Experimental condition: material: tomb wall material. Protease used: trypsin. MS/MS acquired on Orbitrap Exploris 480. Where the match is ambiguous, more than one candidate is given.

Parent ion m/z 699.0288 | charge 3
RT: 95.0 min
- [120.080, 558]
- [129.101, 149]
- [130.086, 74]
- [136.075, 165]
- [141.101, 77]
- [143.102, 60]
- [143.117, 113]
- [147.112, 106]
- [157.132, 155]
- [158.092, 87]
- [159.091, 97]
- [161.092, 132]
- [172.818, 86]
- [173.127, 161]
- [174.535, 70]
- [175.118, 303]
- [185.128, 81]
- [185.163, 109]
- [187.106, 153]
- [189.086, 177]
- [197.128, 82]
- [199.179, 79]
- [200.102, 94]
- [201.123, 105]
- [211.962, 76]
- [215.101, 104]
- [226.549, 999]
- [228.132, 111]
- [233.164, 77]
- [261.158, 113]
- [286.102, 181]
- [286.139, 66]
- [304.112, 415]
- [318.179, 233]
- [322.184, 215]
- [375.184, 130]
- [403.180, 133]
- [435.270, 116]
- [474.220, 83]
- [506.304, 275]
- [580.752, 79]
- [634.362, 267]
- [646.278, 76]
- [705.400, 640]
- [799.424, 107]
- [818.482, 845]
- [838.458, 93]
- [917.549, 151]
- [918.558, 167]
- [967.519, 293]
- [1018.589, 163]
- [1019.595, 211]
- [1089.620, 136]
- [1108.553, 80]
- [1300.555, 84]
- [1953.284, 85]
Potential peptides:
  TSDVAGDGTTTATVLAQAIFR (confidence 99%)
Elemental formula: C89H147N25O33
Error: +2.5 ppm
Share of listed intensity explained: 63%
Backbone bonds with an ion: 14 of 20
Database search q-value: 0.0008
Precursor neutral mass: 2094.065 Da
Annotated peaks:
120.08 immonium F
157.13 internal LA-CO
158.09 y(1)-NH3
161.09 a(2)
173.13 internal TV-CO
175.12 y(1)
185.13 internal LA
187.11 internal DV-CO
189.09 b(2)
200.10 internal AQ
201.12 internal TV
215.10 internal DV
228.13 internal VAG
233.16 internal IF-CO
261.16 internal IF
286.10 b(3)-H2O
286.14 internal DVA
304.11 b(3)
322.18 y(2)
375.18 a(4)
403.18 b(4)
435.27 y(3)
474.22 b(5)
506.30 y(4)
634.36 y(5)
705.40 y(6)
818.48 y(7)
917.55 y(8)
918.56 y(8) isotope
1018.59 y(9)
1089.62 y(10)